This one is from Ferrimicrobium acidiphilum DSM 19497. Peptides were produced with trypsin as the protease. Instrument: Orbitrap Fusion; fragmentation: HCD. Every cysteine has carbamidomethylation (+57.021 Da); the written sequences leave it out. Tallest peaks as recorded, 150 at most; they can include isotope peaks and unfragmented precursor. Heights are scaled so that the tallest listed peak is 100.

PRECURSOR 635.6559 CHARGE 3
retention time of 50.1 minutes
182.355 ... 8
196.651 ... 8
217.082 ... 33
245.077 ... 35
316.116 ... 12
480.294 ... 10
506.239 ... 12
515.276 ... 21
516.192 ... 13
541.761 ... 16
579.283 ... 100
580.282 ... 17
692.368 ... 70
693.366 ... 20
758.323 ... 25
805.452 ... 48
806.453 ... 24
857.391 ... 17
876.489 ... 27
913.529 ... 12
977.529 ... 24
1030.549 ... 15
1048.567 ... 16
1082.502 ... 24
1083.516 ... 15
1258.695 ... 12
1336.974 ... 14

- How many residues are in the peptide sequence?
  18 residues long.

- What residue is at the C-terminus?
  K (lysine).

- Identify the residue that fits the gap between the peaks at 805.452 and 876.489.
  It works out to 71.037, which fits alanine (A) (residue mass 71.037).

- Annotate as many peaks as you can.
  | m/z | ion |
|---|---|
| 579.283 | y5 |
| 692.368 | y6 +L |
| 805.452 | y7 +I |
| 876.489 | y8 +A |
| 977.529 | y9 +T |
| 1048.567 | y10 +A |
| 245.077 | b2 +DE |
| 316.116 | b3 +A |
| 516.192 | b5 +EA |
| 758.323 | b7 +LE |
| 857.391 | b8 +V |
| 1082.502 | b11-H2O |
| 217.082 | a2 |
| 580.282 | y5 isotope |
| 693.366 | y6 isotope |
| 806.453 | y7 isotope |

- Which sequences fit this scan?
  DEAEALEVATAILGM(+15.99)DIK (prob. 99%)

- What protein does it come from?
  Succinate--CoA ligase [ADP-forming] subunit beta (sucC, A0A0D8FTE7), residues 64 to 81.